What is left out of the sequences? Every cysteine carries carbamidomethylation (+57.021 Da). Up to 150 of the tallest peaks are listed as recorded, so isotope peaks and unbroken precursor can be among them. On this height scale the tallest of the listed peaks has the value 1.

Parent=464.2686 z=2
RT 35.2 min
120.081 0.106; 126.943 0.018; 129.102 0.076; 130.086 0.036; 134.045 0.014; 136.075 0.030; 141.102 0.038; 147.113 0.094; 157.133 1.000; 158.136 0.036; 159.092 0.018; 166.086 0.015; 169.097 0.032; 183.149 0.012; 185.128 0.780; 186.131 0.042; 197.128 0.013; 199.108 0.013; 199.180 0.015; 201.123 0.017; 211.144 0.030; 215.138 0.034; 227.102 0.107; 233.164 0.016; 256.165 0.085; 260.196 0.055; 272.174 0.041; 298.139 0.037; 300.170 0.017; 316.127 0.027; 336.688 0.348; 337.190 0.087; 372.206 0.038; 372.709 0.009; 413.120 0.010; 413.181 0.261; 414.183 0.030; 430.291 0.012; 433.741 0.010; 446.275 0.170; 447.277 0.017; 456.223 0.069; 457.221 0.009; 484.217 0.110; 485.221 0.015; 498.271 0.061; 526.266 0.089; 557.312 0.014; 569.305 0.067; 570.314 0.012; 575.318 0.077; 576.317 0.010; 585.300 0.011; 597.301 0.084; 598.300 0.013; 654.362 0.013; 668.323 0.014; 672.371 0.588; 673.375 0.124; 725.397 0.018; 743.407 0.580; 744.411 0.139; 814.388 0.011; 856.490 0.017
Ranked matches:
* ALAPEWIK - firm, 99%
PTMs: none | Chemical formula: C45H70N10O11 | Theoretical neutral mass: 926.5226 Da | Precursor error: +0.1 ppm | Bonds covered: 7 of 7 | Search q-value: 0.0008 | Protein: protein disulfide-isomerase (Pdia6, A0A2B4RN78) | Neutral mass: 926.523 Da
Fragment matches: 147.113 -> y1 | 260.196 -> y2 | 446.275 -> y3 | 575.318 -> y4 | 672.371 -> y5 | 336.688 -> y5++ | 743.407 -> y6 | 372.206 -> y6++ | 856.490 -> y7 | 185.128 -> b2 | 256.165 -> b3 | 129.102 -> y1-H2O | 130.086 -> y1-NH3 | 557.312 -> y4-H2O | 654.362 -> y5-H2O | 725.397 -> y6-H2O | 157.133 -> a2 | 141.102 -> int AP-CO | 169.097 -> int AP | 199.108 -> int PE-CO | 227.102 -> int PE | 272.174 -> int WI-CO | 298.139 -> int APE | 300.170 -> int WI | 316.127 -> int EW | 413.181 -> int PEW | 484.217 -> int APEW | 526.266 -> int PEWI | 159.092 -> imm W | 158.136 -> a2 M+1 | 186.131 -> b2 M+1 | 337.190 -> y5++ M+1 | 372.709 -> y6++ M+1 | 414.183 -> int PEW M+1 | 447.277 -> y3 M+1 | 485.221 -> int APEW M+1 | 576.317 -> y4 M+1 | 673.375 -> y5 M+1 | 744.411 -> y6 M+1

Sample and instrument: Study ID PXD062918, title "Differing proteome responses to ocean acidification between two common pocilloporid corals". Source organism: Stylophora pistillata. Conditions of this sample: material: whole body tissue; treatment: seawater pCO2 ~940 ppm; time: 62 days; medium: seawater at 28 C; method: Q Exactive HF, label-free. Digestion: trypsin. MS/MS fragmentation: HCD.